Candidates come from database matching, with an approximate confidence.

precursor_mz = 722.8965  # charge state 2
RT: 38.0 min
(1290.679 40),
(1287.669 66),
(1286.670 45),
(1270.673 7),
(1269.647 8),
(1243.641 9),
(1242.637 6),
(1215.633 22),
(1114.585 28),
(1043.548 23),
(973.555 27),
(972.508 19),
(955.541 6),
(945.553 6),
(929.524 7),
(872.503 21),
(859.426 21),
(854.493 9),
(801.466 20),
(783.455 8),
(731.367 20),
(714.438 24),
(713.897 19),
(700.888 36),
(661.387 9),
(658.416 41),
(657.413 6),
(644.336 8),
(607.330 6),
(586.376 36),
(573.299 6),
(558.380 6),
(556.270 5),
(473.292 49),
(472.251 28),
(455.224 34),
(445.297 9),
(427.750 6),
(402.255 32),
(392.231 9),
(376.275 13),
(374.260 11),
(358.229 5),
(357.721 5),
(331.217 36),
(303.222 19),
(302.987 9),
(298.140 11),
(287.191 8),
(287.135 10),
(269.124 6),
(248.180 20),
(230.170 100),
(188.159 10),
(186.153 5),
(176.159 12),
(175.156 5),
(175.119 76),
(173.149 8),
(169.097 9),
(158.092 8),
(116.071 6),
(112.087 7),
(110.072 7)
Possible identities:
1. (+229.16)-TAALQSATPAER: 99%
Modifications: a TMT 6/10/11-plex tag on the N-terminus
Molecular formula: C58[13C]4H106N17[15N]O21
Calculated mass: 1443.7884 Da
Precursor mass error: -6.9 ppm
Share of listed intensity explained: 63%
Bonds covered: 9 of 11
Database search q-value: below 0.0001
Source protein: Dystrophin (DMD, A0A9L0RJK9)
Position in protein: 2202-2213
Precursor neutral mass: 1443.778 Da
Ion assignments: {"tag ion": 230.170, "y1+": 175.119, "b3+": 473.292, "b4+": 586.376, "b1+": 331.217, "y4-NH3+": 455.224, "b2+": 402.255, "y11+": 1114.585, "y4+": 472.251, "b8+": 973.555, "b5+": 714.438, "y10+": 1043.548, "b7+": 872.503, "y8+": 859.426, "y7+": 731.367, "b6+": 801.466, "parent-H2O++": 713.897, "a1+": 303.222, "y9+": 972.508, "a2+": 374.260, "int(PAE)": 298.140, "y2-NH3+": 287.135, "a3+": 445.297, "int(PA)": 169.097, "b7-H2O+": 854.493, "y1-NH3+": 158.092, "b6-H2O+": 783.455, "y6+": 644.336, "b11+": 1270.673, "immonium R-NH3": 112.087, "a4+": 558.380, "y5+": 573.299, "b8-H2O+": 955.541, "a8+": 945.553, "y5-NH3+": 556.270}

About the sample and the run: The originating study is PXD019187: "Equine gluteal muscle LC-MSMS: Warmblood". Derived from Equus caballus. Sample details: strain: Warmblood; material: gluteus medius muscle; mixed groups: myofibrillar myopathy and control horses in one TMT10 set; extract: RIPA buffer protein extract, tryptic peptides. Proteins were cut into peptides with trypsin. Instrument of acquisition: Q Exactive HF.